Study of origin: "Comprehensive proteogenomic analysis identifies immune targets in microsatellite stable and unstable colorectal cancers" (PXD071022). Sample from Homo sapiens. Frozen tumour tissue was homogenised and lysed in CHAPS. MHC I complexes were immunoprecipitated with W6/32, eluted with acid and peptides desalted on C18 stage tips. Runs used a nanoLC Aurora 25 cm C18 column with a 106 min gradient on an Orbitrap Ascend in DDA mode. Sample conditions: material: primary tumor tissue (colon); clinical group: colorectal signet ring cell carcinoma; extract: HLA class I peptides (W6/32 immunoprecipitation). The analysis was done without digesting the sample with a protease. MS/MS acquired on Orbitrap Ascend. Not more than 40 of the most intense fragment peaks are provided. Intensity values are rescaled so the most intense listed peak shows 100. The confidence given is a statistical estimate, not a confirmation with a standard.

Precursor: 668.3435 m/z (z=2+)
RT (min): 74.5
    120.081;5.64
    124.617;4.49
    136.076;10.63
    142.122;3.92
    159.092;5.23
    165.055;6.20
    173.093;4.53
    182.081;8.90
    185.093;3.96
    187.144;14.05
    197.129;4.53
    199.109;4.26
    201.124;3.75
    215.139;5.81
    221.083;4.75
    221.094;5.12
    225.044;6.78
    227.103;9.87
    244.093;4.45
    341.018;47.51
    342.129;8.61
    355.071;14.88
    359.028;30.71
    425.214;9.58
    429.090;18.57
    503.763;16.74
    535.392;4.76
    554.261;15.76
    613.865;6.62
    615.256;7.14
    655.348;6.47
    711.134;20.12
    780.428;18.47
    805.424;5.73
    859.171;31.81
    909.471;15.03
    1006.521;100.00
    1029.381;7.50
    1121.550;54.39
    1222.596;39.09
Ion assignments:
  182.08 y1+ +Y
  425.21 y3+ +SR
  554.26 y4+ +E
  780.43 y6+ +IL
  909.47 y7+ +E
  1006.52 y8+ +P
  503.76 y8++
  1121.55 y9+ +D
  1222.60 y10+ +T
  215.14 b2+ +IT
  197.13 b2-H2O+
  187.14 a2+
  199.11 int PE-CO
  227.10 int PE
  342.13 int DPE
  136.08 immonium Y
Leading candidate: ITDPEILESRY (confidence 99%)
Modifications: none; Chemical formula: C59H94N14O21; Theoretical neutral mass: 1334.6718 Da; Precursor error: +0.5 ppm; Bond coverage: 8 of 10; Taxon: Homo sapiens; Precursor neutral mass: 1334.672 Da; Residues whose order the peaks leave open: S9-R10